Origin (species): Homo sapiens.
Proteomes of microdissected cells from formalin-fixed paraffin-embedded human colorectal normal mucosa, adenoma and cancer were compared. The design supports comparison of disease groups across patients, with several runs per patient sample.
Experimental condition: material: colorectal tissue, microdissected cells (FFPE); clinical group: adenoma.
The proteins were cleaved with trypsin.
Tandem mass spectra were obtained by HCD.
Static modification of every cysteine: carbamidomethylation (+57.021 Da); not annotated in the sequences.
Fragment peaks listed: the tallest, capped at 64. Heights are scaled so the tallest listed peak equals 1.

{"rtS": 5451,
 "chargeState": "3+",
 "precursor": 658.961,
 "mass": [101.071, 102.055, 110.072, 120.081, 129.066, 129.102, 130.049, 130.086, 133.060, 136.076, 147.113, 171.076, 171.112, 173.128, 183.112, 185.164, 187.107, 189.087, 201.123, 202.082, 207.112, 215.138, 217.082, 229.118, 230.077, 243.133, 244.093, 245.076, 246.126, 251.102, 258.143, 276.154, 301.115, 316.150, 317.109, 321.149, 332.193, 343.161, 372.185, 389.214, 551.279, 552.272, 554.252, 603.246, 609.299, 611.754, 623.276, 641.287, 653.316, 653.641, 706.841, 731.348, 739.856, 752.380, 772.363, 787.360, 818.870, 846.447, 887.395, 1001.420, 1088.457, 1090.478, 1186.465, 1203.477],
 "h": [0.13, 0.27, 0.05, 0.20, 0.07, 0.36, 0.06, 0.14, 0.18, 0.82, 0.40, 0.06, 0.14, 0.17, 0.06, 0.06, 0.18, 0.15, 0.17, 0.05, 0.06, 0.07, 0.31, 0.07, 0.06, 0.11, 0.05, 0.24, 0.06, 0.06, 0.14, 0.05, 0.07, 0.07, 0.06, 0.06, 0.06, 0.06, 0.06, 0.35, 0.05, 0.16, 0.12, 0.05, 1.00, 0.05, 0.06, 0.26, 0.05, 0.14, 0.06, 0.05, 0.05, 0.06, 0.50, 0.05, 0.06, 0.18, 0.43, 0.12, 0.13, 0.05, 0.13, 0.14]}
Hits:
- IGGDAGTSLN[Deamidated]SNDYGYGGQK	95%
Mods: deamidation on N10
Formula: C82H123N23O34
Monoisotopic mass: 1973.8603 Da
Cleavages seen: 11 of 19
Protein match: Far upstream element-binding protein 1 (FUBP1, Q96AE4)
Organism: Homo sapiens
Neutral mass: 1973.861 Da
Order taken from the database: I1-G2, G3-D4, A5-L9, N12-D13, G18-Q19
Ion assignments:
mz,ion
101.071,imm. Q
129.066,AG internal
129.102,y1-H2O
130.086,y1-NH3
136.076,imm. Y
147.113,y1
171.076,TS-H2O internal
171.112,b2
173.128,SL-CO internal
183.112,SL-H2O internal
189.087,TS internal
201.123,SL internal
202.082,SN internal
229.118,LN[Deamidated] internal
230.077,ND internal
244.093,GDA internal
258.143,y2-NH3
301.115,GGDA internal
316.150,SLN[Deamidated] internal
317.109,N[Deamidated]SN internal
332.193,y3
343.161,b4
372.185,y4-NH3
389.214,y4
552.272,y5
554.252,b7-H2O
609.299,y6
641.287,b8-H2O
772.363,y7
887.395,b10
1001.420,y9
1088.457,y10
1186.465,b13-NH3
1203.477,y11